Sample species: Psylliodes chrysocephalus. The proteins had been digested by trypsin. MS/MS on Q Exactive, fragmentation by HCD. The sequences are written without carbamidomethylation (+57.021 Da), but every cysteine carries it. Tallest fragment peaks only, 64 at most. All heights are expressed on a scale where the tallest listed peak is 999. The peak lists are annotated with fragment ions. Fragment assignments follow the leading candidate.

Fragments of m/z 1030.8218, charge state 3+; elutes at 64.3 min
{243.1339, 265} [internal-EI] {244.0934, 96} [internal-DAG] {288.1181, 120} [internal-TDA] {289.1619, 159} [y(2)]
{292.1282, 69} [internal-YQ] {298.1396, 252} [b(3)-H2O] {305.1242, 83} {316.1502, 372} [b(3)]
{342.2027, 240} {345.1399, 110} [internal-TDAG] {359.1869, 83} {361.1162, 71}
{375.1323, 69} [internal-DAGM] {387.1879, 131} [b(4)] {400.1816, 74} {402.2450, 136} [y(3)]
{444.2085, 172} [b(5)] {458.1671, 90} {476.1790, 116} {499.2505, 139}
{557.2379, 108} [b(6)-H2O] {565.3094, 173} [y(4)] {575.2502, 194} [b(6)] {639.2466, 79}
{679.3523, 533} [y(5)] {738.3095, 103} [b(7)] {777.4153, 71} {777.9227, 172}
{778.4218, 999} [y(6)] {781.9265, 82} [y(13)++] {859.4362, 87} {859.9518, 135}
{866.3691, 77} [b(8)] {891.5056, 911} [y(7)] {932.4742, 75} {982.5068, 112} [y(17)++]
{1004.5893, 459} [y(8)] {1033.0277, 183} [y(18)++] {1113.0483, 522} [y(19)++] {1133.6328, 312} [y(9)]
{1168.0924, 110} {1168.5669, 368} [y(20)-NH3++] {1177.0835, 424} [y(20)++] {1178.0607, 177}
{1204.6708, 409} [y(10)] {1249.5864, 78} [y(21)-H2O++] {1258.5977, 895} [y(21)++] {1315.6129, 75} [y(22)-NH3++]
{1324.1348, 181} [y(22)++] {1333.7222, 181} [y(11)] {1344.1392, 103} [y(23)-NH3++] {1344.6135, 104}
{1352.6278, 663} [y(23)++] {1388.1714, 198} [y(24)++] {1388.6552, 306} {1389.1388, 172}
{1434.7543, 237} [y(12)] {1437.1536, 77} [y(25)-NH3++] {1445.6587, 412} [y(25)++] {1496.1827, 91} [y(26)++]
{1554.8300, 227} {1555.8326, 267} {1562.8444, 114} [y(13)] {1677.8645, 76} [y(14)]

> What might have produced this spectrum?
* VTDAGMYQCTTNADKTEAEIIVNYLNR - 99%